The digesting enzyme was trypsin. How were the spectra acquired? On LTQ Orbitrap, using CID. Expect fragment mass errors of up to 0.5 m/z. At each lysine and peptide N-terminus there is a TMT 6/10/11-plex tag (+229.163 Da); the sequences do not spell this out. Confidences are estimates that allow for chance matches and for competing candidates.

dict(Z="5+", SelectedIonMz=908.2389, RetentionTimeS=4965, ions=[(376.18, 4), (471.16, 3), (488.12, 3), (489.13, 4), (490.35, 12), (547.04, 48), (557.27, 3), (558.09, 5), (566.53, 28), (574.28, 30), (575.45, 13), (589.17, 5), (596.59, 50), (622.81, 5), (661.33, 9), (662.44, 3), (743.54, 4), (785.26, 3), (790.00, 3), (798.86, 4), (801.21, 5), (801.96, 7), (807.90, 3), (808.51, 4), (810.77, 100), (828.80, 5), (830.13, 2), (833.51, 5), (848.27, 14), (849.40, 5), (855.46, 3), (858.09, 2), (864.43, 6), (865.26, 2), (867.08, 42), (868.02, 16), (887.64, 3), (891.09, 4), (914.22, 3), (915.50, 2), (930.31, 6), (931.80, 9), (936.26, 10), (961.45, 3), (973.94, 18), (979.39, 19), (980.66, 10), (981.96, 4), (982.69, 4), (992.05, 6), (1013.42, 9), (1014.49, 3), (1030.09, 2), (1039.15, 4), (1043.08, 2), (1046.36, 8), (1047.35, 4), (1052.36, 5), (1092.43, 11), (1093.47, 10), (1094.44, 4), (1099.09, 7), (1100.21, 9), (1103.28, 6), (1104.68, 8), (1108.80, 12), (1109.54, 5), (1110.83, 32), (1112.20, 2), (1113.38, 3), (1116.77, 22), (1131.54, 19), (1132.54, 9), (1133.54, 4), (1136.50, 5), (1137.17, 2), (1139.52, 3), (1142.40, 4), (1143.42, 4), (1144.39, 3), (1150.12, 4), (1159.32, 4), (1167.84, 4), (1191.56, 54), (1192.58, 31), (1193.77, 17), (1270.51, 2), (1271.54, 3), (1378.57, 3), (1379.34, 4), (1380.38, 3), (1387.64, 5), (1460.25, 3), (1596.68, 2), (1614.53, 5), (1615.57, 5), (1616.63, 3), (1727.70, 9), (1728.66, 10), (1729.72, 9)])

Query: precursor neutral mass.
4536.158 Da; that is (m/z − 1.00728) times 5.

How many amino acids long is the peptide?
The peptide has 36 residues.

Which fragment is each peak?
y_12(2+) at 810.77; b_9 at 1191.56; b_9(2+) at 596.59; b_8(2+) at 547.04; y_13(2+) at 867.08; b_9 isotope at 1192.58; y_3 at 574.28; y_8(2+) at 566.53; b_7 at 979.39; y_8 at 1131.54; b_6 at 848.27; y_3 isotope at 575.45; b_7(2+) at 490.35; b_8 at 1092.43; y_4 at 661.33; y_8 isotope at 1132.54; b_6 isotope at 849.40; y_9(2+) at 622.81; y_1 at 376.18; y_15(2+) at 981.96; y_4 isotope at 662.44; b_7-H2O at 961.45

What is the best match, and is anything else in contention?
SESGEEMLVPFQDTPVEVEQNTELPDYLPEDESPTK - 0.99

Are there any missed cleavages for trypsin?
Missed sites: 0.

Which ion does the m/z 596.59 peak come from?
The peak at m/z 596.59 is assigned to b_9(2+), which represents the first 9 residues (SESGEEMLV), charge 2+.